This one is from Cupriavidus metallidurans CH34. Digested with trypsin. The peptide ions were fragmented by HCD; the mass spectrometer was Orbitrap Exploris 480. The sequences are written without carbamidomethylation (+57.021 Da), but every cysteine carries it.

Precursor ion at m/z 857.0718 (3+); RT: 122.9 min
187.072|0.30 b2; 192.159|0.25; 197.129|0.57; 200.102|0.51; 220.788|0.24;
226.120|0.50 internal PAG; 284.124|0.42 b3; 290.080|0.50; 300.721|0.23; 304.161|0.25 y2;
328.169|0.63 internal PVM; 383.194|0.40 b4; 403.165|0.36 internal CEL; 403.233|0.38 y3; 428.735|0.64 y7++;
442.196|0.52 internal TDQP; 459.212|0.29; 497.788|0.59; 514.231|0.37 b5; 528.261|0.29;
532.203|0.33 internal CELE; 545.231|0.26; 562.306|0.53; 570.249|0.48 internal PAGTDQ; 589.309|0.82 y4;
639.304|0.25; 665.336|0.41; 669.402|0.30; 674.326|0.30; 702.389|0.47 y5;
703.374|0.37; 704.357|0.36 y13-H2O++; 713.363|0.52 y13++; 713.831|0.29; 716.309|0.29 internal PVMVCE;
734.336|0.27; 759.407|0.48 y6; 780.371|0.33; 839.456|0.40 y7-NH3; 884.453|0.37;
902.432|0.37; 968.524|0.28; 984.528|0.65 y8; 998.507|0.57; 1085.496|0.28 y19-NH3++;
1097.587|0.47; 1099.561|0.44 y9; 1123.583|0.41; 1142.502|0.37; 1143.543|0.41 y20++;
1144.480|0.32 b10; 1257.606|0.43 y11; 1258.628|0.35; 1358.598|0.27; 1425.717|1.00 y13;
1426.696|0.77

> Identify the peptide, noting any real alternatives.
DAPVMVCELEPAGTDQPGIWVER, probability 0.99

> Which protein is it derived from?
DUF1853 family protein (Rmet_1398, Q1LNJ5), residues 326 to 348.

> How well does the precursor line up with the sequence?
The m/z should be 857.0736 in theory, so the error is -2.1 ppm.

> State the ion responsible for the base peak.
m/z 1425.717 corresponds to y13, i.e. the last 13 residues (PAGTDQPGIWVER), charge 1+.